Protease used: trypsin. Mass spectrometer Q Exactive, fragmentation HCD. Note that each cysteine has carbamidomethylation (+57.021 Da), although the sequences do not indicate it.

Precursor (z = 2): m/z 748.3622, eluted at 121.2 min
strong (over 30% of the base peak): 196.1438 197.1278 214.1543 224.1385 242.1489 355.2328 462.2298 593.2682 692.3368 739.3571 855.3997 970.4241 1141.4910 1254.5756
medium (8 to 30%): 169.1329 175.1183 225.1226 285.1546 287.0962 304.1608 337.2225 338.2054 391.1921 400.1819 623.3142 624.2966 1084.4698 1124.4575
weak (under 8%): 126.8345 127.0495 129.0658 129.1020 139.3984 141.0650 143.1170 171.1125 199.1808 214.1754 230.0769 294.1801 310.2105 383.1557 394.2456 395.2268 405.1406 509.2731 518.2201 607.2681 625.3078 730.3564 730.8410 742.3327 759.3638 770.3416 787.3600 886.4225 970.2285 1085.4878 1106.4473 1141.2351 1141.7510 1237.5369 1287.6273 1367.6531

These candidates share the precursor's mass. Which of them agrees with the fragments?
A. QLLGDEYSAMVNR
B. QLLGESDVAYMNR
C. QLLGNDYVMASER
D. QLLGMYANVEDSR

It's C: QLLGNDYVMASER.

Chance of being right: 99%
Fragment ions: [(175.1183, "y1"), (304.1608, "y2"), (391.1921, "y3"), (462.2298, "y4"), (593.2682, "y5"), (692.3368, "y6"), (855.3997, "y7"), (970.4241, "y8"), (1084.4698, "y9"), (1141.4910, "y10"), (1254.5756, "y11"), (1367.6531, "y12"), (242.1489, "b2"), (355.2328, "b3"), (1124.4575, "y10-NH3"), (1237.5369, "y11-NH3"), (224.1385, "b2-H2O"), (225.1226, "b2-NH3"), (337.2225, "b3-H2O"), (338.2054, "b3-NH3"), (394.2456, "b4-H2O"), (395.2268, "b4-NH3"), (509.2731, "b5-NH3"), (623.3142, "b6-H2O"), (624.2966, "b6-NH3"), (787.3600, "b7-NH3"), (886.4225, "b8-NH3"), (214.1543, "a2"), (739.3571, "prec-H2O 2+"), (143.1170, "LG-CO internal"), (171.1125, "LG internal"), (230.0769, "ND internal"), (285.1546, "LGN internal"), (287.0962, "GND internal"), (400.1819, "LGND internal")]